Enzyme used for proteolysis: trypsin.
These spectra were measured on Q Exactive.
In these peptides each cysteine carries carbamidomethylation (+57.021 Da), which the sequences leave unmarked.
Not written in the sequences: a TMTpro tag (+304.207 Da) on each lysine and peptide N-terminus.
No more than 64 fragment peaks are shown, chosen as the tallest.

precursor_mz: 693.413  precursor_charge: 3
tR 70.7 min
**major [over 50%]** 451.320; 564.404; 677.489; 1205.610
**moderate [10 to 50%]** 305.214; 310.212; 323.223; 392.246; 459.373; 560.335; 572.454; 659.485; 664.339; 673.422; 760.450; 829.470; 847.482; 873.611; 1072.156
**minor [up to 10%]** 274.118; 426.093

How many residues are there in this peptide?
Residue count: 14.

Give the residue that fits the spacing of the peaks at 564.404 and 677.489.
Measured gap 113.085 versus residue mass 113.084: a match to leucine or isoleucine (L/I).

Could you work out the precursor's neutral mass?
From (m/z − 1.00728) × 3 we get 2077.217 Da.

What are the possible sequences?
SPALSSWGDPVLLK (prob. 90%)

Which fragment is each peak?
451.320: y1 | 564.404: y2 | 1205.610: b9 | 677.489: y3 | 873.611: y5 | 392.246: b1 | 829.470: b6-H2O | 673.422: b4 | 560.335: b3 | 847.482: b6 | 310.212: internal-PVL | 760.450: b5 | 305.214: cleaved tag | 274.118: internal-SW

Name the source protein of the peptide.
Protein O-linked-mannose beta-1,2-N-acetylglucosaminyltransferase 1 (POMGNT1, Q8WZA1), residues 228 to 241.

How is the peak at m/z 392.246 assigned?
m/z 392.246 is due to b1, that is, the first residue (S), charge 1+.

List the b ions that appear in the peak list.
b1, b3, b4, b5, b6 and b9.